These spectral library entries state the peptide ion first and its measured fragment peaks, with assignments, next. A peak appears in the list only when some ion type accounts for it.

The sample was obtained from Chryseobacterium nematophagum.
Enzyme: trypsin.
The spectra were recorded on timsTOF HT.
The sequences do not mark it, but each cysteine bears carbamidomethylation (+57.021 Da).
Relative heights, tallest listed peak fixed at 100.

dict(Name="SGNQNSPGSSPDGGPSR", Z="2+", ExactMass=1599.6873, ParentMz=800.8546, ions={
    387.164: (2, "b4"),
    473.248: (2, "y5"),
    484.178: (2, "b5-NH3"),
    501.205: (3, "b5"),
    570.229: (2, "b6-H2O"),
    571.209: (6, "b6-NH3"),
    588.237: (13, "b6"),
    671.803: (2, "y14 2+"),
    685.328: (12, "y7"),
    728.826: (1, "y15 2+"),
    772.357: (7, "y8"),
    829.343: (3, "b9"),
    859.389: (2, "y9"),
    898.357: (2, "b10-H2O"),
    916.376: (3, "b10"),
    916.410: (2, "y10"),
    1013.465: (30, "y11"),
    1100.495: (7, "y12"),
    1214.538: (3, "y13"),
    1324.587: (1, "y14-H2O"),
    1439.626: (1, "y15-NH3"),
    1456.638: (1, "y15"),
    1600.696: (100, "prec")
})
Posterior probability: 99%

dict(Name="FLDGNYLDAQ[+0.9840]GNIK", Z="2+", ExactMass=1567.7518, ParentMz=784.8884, ions={
    233.163: (9, "a2"),
    261.157: (9, "b2"),
    376.188: (36, "b3"),
    431.261: (33, "y4"),
    530.228: (38, "b5-NH3"),
    560.304: (23, "y5"),
    631.338: (76, "y6"),
    682.320: (21, "a6"),
    693.299: (27, "b6-NH3"),
    710.318: (50, "b6"),
    746.371: (50, "y7"),
    859.453: (68, "y8"),
    1022.520: (51, "y9"),
    1136.548: (12, "y10"),
    1193.565: (26, "y11"),
    1308.612: (100, "y12"),
    1309.579: (14, "b12")
})
Posterior probability: 95%

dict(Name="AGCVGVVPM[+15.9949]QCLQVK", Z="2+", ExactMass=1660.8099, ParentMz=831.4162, ions={
    289.095: (7, "b3"),
    360.168: (2, "a4"),
    388.166: (4, "b4"),
    445.187: (10, "b5"),
    516.261: (9, "a6"),
    544.256: (35, "b6"),
    615.333: (12, "a7"),
    643.326: (28, "b7"),
    646.267: (2, "int(PM[+15.9949]QCL)"),
    647.356: (2, "y5"),
    687.371: (3, "y12 2+"),
    774.329: (4, "int(PM[+15.9949]QCLQ)"),
    775.412: (2, "y6"),
    955.506: (10, "y8-CH4SO"),
    1019.503: (100, "y8"),
    1054.574: (2, "y9-CH4SO"),
    1118.570: (20, "y9"),
    1217.632: (2, "y10"),
    1218.645: (2, "y10 iso1"),
    1274.664: (14, "y11"),
    1373.720: (4, "y12"),
    1661.815: (18, "prec")
})
Posterior probability: 99%